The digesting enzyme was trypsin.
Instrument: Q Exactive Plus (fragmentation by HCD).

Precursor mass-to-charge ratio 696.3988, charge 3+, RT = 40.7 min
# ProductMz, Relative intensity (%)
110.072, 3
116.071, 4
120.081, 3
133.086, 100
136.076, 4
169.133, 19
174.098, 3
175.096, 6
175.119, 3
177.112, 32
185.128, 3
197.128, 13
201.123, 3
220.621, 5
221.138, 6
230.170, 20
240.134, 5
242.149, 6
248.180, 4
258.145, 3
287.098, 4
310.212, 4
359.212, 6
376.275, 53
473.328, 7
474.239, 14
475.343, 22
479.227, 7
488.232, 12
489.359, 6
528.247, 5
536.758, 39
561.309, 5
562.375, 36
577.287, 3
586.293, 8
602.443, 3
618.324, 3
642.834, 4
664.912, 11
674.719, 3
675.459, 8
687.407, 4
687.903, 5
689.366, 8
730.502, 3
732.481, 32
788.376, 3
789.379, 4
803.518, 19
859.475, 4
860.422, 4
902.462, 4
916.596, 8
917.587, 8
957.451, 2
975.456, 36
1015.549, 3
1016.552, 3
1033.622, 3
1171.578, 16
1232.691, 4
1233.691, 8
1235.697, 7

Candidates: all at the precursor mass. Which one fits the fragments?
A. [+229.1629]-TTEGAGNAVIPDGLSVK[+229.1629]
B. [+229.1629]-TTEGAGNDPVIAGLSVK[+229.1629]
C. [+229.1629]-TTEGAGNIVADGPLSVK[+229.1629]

[+229.1629]-TTEGAGNDPVIAGLSVK[+229.1629], candidate B. Matched b and y ions: 9 for A, 13 for B and 8 for C.

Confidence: very high, 99%
Assignments:
- intact tag, 230.17
- internal-GLS-H2O, 240.13
- internal-IAG, 242.15
- internal-GLS, 258.15
- internal-GND, 287.10
- internal-PVI, 310.21
- y1, 376.28
- y2, 475.34
- b3, 561.31
- y3, 562.38
- b4, 618.32
- y4, 675.46
- b5, 689.37
- y5, 732.48
- y6, 803.52
- b7, 860.42
- y7, 916.60
- b8-H2O, 957.45
- b8, 975.46
- b10, 1171.58